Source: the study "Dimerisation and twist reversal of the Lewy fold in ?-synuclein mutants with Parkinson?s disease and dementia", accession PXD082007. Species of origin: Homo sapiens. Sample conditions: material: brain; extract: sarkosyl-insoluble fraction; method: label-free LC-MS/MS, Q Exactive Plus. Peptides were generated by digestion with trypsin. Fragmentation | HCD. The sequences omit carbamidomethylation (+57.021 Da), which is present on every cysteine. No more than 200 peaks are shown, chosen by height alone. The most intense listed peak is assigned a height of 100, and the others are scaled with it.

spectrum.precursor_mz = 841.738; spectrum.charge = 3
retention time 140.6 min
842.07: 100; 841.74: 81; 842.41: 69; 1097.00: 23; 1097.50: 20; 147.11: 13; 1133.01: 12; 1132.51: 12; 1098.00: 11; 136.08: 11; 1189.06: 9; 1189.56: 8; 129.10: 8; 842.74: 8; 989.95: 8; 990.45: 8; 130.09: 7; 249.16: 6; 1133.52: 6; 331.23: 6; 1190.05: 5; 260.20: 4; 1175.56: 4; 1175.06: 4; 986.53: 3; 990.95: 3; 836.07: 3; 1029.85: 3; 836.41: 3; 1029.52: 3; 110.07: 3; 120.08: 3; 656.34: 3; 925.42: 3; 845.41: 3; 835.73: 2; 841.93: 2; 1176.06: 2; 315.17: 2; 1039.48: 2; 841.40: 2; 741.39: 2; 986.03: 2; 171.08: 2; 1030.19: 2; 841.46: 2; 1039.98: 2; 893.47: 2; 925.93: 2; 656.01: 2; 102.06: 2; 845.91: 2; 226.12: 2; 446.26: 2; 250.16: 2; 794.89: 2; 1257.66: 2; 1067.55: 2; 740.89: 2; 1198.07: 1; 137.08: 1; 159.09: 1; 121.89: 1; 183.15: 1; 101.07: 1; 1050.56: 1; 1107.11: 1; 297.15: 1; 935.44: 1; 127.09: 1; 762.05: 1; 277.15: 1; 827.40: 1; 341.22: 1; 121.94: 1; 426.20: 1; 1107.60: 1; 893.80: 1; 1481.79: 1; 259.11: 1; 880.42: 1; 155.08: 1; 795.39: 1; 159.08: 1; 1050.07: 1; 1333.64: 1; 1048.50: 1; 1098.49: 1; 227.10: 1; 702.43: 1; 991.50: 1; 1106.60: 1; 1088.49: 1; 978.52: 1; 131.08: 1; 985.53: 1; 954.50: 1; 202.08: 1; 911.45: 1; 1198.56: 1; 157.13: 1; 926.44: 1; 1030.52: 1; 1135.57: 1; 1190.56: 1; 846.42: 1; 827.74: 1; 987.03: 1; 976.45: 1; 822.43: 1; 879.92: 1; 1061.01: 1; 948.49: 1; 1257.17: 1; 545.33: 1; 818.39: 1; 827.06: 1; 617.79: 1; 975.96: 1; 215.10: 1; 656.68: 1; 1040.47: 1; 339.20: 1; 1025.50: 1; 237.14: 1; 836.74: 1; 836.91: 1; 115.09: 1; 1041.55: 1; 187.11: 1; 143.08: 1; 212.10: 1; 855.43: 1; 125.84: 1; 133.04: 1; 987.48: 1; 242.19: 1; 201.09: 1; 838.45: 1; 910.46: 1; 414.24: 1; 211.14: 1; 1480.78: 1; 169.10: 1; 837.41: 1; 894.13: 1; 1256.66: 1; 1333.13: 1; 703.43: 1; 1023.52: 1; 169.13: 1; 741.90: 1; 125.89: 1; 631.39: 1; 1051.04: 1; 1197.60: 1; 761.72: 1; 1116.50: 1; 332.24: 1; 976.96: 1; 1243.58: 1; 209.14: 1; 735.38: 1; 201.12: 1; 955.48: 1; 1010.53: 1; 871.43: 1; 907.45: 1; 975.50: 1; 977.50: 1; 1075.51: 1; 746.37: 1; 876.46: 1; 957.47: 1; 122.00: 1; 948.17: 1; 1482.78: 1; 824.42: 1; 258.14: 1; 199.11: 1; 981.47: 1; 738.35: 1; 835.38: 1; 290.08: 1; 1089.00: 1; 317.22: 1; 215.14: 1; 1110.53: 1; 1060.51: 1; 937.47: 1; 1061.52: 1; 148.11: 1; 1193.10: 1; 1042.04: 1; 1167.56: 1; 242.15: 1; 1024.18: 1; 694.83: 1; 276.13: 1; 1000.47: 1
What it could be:
1. (-17.03)-QESTEYRRQVQSLTCEVDALK, 0.90
Modifications: cyclisation to pyroglutamate on the N-terminus
Chemical formula: C105H171N31O39S
Explained intensity: 75%
Backbone bonds with an ion: 10 of 20
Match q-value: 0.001
Neutral mass: 2522.192 Da
Explained peaks:
- Q immonium, 101.07
- E immonium, 102.06
- y1-H2O, 129.10
- y1-NH3, 130.09
- C(cam) immonium, 133.04
- Y immonium, 136.08
- Y immonium isotope, 137.08
- y1, 147.11
- y1 isotope, 148.11
- int(VD-CO), 187.11
- int(SL), 201.12
- int(VD), 215.10
- int(LT), 215.14
- y2-H2O, 242.19
- y2, 260.20
- int(CE), 290.08
- int(VQS-H2O), 297.15
- int(VQS), 315.17
- y3, 331.23
- y3 isotope, 332.24
- y4, 446.26
- y5, 545.33
- b11²⁺, 694.83
- b12²⁺, 738.35
- b13²⁺, 794.89
- b13²⁺ isotope, 795.39
- p-H2O³⁺, 835.73
- p-H2O³⁺ isotope, 836.07
- p-H2O³⁺ 2nd isotope, 836.41
- p-H2O³⁺ 3rd isotope, 836.74
- p³⁺, 841.74
- p³⁺ isotope, 842.07
- p³⁺ 2nd isotope, 842.41
- p³⁺ 3rd isotope, 842.74
- b14²⁺, 845.41
- b14²⁺ isotope, 845.91
- b14²⁺ 2nd isotope, 846.42
- y15-NH3²⁺, 893.47
- b15²⁺, 925.42
- b15²⁺ isotope, 925.93
- b15²⁺ 2nd isotope, 926.44
- y8, 935.44
- b16²⁺, 989.95
- b16²⁺ isotope, 990.45
- b16²⁺ 2nd isotope, 990.95
- b17²⁺, 1039.48
- b17²⁺ isotope, 1039.98
- b17²⁺ 2nd isotope, 1040.47
- b18-NH3²⁺, 1088.49
- b18-NH3²⁺ isotope, 1089.00
- b18²⁺, 1097.00
- b18²⁺ isotope, 1097.50
- b18²⁺ 2nd isotope, 1098.00
- b18²⁺ 3rd isotope, 1098.49
- b19²⁺, 1132.51
- b19²⁺ isotope, 1133.01
- b19²⁺ 2nd isotope, 1133.52
- y10, 1135.57
- b20²⁺, 1189.06
- b20²⁺ isotope, 1189.56
- b20²⁺ 2nd isotope, 1190.05
- b20²⁺ 3rd isotope, 1190.56
- y20-H2O²⁺, 1197.60